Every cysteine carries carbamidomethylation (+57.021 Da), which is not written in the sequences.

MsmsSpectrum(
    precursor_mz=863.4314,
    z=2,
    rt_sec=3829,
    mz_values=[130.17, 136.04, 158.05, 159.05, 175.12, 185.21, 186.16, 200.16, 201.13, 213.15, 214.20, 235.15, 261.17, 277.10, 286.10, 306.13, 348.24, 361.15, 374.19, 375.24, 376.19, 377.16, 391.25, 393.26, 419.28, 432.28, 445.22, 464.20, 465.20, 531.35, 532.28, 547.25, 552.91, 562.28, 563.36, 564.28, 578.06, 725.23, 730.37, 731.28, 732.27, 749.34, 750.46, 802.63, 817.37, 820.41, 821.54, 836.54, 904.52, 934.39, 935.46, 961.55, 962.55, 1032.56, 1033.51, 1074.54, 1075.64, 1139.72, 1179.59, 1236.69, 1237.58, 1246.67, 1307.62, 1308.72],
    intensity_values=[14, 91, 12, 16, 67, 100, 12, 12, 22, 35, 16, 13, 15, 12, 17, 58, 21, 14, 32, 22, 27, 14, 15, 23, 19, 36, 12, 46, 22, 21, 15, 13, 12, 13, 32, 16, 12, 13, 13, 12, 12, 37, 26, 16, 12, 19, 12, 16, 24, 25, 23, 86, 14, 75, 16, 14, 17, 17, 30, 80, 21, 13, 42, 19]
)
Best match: AAYLAGFAGSSNLEAQR
Match probability: 0.99
Modifications: none
Chemical formula: C75H116N22O25
Error: +0.0 ppm
Backbone bonds with an ion: 11 of 16
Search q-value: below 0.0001
Protein: Nicotinate phosphoribosyltransferase (MSMEI_4784, I7G6B0)
Residues: 167-183
Precursor neutral mass: 1724.848 Da
What each peak is: 136.04 = imm(Y); 175.12 = y(1); 306.13 = b(3); 374.19 = y(3); 391.25 = a(4); 419.28 = b(4); 547.25 = b(6); 730.37 = y(6); 817.37 = y(7); 904.52 = y(8); 961.55 = y(9); 962.55 = y(9) M+1; 1032.56 = y(10); 1033.51 = y(10) M+1; 1179.59 = y(11); 1236.69 = y(12); 1237.58 = y(12) M+1; 1307.62 = y(13); 1308.72 = y(13) M+1

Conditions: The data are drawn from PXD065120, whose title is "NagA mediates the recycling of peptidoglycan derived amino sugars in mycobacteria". In terms of species, the sample is from Mycolicibacterium smegmatis. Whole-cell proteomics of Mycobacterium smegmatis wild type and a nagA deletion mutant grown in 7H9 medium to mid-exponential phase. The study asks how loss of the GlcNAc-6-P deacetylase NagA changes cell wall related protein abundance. Experimental condition: material: whole cells; medium: Middlebrook 7H9; time: mid-exponential phase (OD600 0.8); genotype: wild type. The digestion used trypsin. Run on Orbitrap Fusion. Fragment m/z values are accurate only to about 0.5.